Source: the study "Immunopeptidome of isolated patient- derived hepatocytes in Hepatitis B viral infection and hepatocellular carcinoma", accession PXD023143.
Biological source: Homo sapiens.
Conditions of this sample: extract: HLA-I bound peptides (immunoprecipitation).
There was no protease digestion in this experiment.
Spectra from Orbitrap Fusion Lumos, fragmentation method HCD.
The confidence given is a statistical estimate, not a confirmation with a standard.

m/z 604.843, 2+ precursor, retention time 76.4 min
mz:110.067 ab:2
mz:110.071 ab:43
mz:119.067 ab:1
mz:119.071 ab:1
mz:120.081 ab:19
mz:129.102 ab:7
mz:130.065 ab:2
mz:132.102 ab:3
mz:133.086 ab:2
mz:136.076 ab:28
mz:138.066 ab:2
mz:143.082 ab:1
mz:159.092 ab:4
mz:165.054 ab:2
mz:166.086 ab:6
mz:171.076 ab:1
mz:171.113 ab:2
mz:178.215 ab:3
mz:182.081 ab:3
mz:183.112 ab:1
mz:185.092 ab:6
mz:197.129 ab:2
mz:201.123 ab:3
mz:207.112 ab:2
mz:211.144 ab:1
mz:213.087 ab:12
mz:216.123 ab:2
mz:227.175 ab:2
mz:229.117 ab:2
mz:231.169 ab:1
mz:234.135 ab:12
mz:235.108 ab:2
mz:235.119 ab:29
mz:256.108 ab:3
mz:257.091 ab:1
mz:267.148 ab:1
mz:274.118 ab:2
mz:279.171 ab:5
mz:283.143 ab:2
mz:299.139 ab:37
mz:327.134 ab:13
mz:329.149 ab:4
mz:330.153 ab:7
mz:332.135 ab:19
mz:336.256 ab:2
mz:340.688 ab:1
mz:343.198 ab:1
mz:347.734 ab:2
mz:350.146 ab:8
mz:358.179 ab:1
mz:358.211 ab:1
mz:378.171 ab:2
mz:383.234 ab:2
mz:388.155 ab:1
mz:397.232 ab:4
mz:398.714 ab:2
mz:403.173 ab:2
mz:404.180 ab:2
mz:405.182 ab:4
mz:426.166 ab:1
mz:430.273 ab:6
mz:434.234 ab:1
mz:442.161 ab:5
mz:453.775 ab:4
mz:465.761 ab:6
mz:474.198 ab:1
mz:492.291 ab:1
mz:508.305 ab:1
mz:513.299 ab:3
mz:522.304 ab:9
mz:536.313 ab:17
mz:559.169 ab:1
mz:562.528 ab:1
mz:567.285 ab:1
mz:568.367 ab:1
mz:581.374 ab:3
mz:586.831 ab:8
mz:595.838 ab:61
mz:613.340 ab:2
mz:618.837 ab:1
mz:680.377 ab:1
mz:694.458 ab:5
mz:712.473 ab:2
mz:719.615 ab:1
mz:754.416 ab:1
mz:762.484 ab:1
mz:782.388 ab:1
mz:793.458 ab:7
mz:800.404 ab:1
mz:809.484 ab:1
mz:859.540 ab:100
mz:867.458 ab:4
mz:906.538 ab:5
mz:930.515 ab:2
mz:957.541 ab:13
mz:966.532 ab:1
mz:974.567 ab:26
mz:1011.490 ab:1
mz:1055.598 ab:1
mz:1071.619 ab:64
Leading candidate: HPDPTRLLLF
Assignment confidence: 0.99
Alternative assignments: n/a
Modified residues: none
Chemical formula: C57H89N15O14
Explained intensity: 66%
Protein match: Transducin beta-like protein 3 (TBL3, Q12788)
Position in protein: 160-169
Assigned peaks: imm(H) 110.07, imm(F) 120.08, y1 166.09, internal-PD-28 185.09, internal-PD 213.09, internal-LL 227.18, b2 235.12, y2 279.17, b3-18 332.14, b3 350.15, y7(2+) 430.27, b8(2+) 465.76, b9-18(2+) 513.30, b9(2+) 522.30, y9(2+) 536.31, internal-PDPTR 567.29, internal-PTRLL 581.37, p-18(2+) 595.84, internal-PDPTRL 680.38, internal-PTRLLL 694.46, y6 762.48, b7-17 800.40, y7 859.54, b8 930.52, y8-17 957.54, y8 974.57, y9 1071.62